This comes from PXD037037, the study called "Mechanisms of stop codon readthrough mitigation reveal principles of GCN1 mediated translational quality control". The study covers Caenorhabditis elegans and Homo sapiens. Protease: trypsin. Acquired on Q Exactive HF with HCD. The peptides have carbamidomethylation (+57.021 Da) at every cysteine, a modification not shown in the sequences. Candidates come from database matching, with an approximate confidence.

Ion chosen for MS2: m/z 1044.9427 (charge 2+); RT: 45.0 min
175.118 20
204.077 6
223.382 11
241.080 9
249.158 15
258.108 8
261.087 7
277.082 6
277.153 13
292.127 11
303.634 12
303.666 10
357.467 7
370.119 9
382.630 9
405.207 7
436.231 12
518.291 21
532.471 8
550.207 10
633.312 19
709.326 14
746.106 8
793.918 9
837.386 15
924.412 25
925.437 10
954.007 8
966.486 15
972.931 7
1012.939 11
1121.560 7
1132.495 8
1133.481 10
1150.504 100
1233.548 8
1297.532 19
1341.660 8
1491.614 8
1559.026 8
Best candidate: IYQEEEM[Oxidation]PESGAGSEFNR
Conf.: high, 99%
Could also be: nothing close
Monoisotopic mass: 2087.8742 Da
Mass error: -1.6 ppm
Intensity explained: 58%
Backbone bonds with an ion: 9 of 17
Source protein: General transcription factor IIF subunit 1 (GTF2F1, P35269)
Location: 56-73
Identified fragments:
- 1150.504: y11
- 924.412: y9
- 175.118: y1
- 1297.532: y12
- 837.386: y8
- 249.158: a2
- 709.326: y6
- 277.153: b2
- 436.231: y3
- 1012.939: p-64(2+)
- 292.127: YQ internal
- 1133.481: y11-17
- 258.108: QE internal
- 1233.548: y12-64
- 1132.495: y11-18
- 405.207: b3
- 277.082: EM[Oxidation] internal